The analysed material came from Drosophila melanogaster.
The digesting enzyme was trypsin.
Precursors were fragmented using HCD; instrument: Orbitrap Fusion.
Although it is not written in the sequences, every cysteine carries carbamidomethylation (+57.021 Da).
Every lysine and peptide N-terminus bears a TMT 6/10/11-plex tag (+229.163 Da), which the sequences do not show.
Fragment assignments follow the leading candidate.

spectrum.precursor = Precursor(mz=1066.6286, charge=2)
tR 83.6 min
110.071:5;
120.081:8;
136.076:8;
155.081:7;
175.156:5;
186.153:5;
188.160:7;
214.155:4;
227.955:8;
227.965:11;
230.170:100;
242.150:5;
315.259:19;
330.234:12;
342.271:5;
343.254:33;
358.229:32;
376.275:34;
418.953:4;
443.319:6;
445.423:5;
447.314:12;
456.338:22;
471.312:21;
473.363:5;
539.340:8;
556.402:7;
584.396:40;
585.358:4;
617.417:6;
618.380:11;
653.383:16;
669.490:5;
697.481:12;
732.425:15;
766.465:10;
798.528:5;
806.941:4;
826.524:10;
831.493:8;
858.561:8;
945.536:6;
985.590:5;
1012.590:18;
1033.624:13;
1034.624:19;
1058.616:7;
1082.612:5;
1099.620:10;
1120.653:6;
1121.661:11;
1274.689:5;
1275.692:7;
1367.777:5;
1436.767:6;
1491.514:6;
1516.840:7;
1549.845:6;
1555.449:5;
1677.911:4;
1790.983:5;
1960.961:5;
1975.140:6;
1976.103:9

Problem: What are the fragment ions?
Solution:
* 376.275 = y1 +K
* 447.314 = y2 +A
* 617.417 = y4 +AV
* 858.561 = y6 +LQ
* 358.229 = b1 +Q
* 471.312 = b2 +I
* 618.380 = b3 +F
* 732.425 = b4 +N
* 831.493 = b5 +V
* 945.536 = b6 +N
* 1274.689 = b9 +TLD
* 585.358 = y9-H2O++
* 330.234 = a1
* 443.319 = a2
* 242.150 = int AVA
* 120.081 = imm. F
* 230.170 = intact tag
* 1275.692 = b9 M+1

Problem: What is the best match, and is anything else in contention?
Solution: QIFNVNTLDLQAVAK
Match confidence: 0.99
Close rivals: n/a